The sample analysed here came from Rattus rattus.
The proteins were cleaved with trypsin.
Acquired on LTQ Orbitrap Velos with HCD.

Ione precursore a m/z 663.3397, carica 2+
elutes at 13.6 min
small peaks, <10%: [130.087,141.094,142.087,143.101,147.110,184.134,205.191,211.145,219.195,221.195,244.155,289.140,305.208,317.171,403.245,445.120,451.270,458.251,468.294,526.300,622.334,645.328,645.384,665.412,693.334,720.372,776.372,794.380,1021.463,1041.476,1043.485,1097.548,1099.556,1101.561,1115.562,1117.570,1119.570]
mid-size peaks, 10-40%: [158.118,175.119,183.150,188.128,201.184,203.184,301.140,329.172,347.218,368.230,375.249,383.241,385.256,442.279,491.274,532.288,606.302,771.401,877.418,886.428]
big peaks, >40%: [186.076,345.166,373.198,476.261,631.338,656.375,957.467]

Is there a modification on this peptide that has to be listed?
Yes, the peptide carries an iTRAQ 8-plex tag on the N-terminus and oxidation on M6.

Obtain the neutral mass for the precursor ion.
Applying (m/z − 1.00728) × 2 yields 1324.665 Da.

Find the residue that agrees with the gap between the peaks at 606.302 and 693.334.
The gap amounts to 87.032; the matching residue is serine (S) at residue mass 87.032.

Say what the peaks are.
175.12 = y1+ | 385.26 = y3+ | 532.29 = y4+ | 317.17 = y5++ | 720.37 = y6+ | 491.27 = b2+ | 606.30 = b3+ | 693.33 = b4+ | 794.38 = b5+ | 368.23 = y3-NH3+ | 468.29 = y4-CH4SO+ | 656.38 = y6-CH4SO+ | 771.40 = y7-CH4SO+ | 886.43 = y8-CH4SO+ | 776.37 = b5-H2O+ | 877.42 = b6-CH4SO+ | 631.34 = prec-CH4SO++ | 305.21 = intact tag

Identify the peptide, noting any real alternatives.
1) (+304.21)-ADDSTM(+15.99)PIR, 0.90

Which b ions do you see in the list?
b2, b3, b4 and b5.

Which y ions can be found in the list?
y1, y3, y4, y5 and y6.

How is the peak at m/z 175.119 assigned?
The peak at m/z 175.119 is the ion y1+, which here means the last residue (R), charge 1+.

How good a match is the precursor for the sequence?
The m/z should be 663.3373 in theory, so the error is +3.7 ppm.